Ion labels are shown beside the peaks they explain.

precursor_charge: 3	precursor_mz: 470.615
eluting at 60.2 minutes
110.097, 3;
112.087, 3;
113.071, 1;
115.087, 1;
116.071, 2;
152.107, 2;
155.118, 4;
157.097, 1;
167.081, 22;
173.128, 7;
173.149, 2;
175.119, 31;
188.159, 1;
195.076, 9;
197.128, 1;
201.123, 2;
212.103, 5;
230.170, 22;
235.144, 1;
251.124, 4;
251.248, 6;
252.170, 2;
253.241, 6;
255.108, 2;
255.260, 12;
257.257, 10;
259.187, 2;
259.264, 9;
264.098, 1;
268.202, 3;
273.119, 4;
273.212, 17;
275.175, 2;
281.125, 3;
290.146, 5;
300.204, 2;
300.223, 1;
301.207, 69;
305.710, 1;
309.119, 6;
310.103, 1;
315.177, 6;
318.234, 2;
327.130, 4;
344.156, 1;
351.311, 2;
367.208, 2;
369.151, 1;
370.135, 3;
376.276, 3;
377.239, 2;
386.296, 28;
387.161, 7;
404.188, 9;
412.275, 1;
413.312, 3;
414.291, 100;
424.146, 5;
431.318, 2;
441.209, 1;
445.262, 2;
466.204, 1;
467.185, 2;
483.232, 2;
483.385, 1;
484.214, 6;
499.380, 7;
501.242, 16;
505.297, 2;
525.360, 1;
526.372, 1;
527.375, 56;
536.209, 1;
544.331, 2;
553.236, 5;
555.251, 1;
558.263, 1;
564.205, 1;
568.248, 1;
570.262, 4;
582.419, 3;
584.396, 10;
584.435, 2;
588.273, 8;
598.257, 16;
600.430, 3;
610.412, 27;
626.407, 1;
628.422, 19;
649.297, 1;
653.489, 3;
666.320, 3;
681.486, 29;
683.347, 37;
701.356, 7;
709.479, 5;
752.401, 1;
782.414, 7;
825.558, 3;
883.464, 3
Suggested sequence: not identified
Measured neutral mass: 1408.823 Da

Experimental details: The sample was sourced from Lathyrus oleraceus subsp. oleraceus. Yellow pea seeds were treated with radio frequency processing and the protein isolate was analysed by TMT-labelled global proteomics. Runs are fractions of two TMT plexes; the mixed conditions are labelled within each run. The sample: material: seed protein isolate. Protease for the digest: trypsin. Acquisition was done on Q Exactive.